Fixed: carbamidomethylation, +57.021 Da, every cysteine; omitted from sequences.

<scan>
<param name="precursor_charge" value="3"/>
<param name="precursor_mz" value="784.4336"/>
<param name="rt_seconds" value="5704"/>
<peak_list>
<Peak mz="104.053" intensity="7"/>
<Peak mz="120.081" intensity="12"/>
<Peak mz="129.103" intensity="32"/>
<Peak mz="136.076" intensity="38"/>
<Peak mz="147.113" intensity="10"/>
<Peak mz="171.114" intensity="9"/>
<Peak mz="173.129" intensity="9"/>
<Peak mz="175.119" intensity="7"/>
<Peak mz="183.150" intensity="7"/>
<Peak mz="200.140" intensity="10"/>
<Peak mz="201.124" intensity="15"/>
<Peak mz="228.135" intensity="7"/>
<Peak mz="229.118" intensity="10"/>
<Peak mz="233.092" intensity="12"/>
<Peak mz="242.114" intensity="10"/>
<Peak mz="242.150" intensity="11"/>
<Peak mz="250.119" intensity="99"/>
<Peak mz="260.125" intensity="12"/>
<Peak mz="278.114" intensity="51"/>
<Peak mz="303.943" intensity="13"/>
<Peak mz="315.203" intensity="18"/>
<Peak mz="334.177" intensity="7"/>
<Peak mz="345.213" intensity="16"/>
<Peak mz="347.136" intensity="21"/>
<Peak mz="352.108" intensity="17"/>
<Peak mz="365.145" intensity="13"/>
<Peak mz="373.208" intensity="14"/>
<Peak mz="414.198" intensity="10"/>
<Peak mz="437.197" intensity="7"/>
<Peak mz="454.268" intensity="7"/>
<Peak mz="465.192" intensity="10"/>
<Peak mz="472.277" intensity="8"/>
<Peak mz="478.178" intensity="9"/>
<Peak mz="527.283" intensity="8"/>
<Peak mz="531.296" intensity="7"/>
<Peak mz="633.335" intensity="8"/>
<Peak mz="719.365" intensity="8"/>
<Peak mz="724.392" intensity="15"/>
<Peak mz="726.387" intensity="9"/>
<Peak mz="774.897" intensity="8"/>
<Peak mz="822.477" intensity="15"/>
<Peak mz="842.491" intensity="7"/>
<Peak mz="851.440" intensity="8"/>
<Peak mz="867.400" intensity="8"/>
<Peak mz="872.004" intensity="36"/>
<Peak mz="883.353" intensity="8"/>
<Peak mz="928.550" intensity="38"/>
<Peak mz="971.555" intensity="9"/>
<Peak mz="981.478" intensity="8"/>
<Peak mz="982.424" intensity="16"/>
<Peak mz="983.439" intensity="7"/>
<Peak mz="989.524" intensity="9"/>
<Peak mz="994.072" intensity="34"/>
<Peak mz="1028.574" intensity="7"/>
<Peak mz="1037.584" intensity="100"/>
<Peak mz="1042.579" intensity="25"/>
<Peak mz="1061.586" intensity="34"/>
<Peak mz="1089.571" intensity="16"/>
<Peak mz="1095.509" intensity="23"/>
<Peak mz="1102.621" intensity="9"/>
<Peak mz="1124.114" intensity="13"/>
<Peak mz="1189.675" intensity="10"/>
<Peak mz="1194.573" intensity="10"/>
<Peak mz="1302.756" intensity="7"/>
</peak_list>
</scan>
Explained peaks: 147.113 = y1; 851.440 = y8; 1061.586 = y10; 531.296 = y10++; 1189.675 = y11; 1302.756 = y12; 822.477 = y15++; 872.004 = y16++; 928.550 = y17++; 994.072 = y18++; 1037.584 = y19++; 278.114 = b2; 365.145 = b3; 129.103 = y1-H2O; 345.213 = y3-NH3; 1028.574 = y19-H2O++; 347.136 = b3-H2O; 478.178 = b4-H2O; 250.119 = a2; 173.129 = int(IS-CO); 200.140 = int(NL-CO); 201.124 = int(IS); 228.135 = int(NL); 229.118 = int(VE); 104.053 = imm(M); 136.076 = imm(Y)
Sequence: NYSMIVNNLLKPISVESSSKK - strong, 90%
Mass error: +9.5 ppm
Share of listed intensity explained: 61%
Cleavages seen: 10 of 20
From protein: Calcyclin-binding protein (Cacybp, Q9CXW3)
Measured neutral mass: 2350.279 Da
Order not shown by the fragments: N1-Y2, N7-L9, P12-I13, S14-K20

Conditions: Material from Mus musculus was analysed. The sample: genotype: wild type; health: healthy. Digest: trypsin. Spectra were recorded on Q Exactive HF-X using HCD fragmentation.